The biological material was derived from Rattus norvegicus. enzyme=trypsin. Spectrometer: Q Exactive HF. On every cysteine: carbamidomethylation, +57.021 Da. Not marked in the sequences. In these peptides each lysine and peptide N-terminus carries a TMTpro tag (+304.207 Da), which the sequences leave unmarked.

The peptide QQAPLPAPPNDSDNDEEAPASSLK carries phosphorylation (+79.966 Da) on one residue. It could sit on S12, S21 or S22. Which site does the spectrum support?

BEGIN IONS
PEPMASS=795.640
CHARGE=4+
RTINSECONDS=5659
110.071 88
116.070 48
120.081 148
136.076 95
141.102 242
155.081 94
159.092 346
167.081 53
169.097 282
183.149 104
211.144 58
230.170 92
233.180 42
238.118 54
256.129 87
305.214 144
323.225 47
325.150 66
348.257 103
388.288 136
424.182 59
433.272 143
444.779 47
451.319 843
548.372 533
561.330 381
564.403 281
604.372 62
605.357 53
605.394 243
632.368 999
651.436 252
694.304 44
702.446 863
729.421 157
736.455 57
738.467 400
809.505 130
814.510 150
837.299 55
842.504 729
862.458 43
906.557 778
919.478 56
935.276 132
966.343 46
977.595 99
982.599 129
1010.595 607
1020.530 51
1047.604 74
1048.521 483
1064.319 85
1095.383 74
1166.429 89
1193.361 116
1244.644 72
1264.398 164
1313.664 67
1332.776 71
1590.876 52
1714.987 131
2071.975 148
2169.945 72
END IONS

Site assignment: S12 (QQAPLPAPPNDS[+79.9663]DNDEEAPASSLK). The modification must be on S12, not on S21, to fit y4 at 738.467, y5 at 809.505 and y6 at 906.557. S12 accounts for y3 at 651.436, y4 at 738.467 and y6 at 906.557, which S22 cannot do.

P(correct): 0.99
Ion assignments: internal-AP-CO (141.102) | internal-AP (169.097) | internal-PL-CO (183.149) | internal-PL (211.144) | internal-PAS-H2O (238.118) | internal-PAS (256.129) | cleaved tag (305.214) | internal-PPND (424.182) | b1 (433.272) | y6-H2O++ (444.779) | y1 (451.319) | b2 (561.330) | y2 (564.403) | a3 (604.372) | b3 (632.368) | y3 (651.436) | b4 (729.421) | y4 (738.467) | y5 (809.505) | a5 (814.510) | b5 (842.504) | y6 (906.557) | y7 (977.595) | a7 (982.599) | b7 (1010.595) | y17-H3PO4 (2071.975) | y17 (2169.945)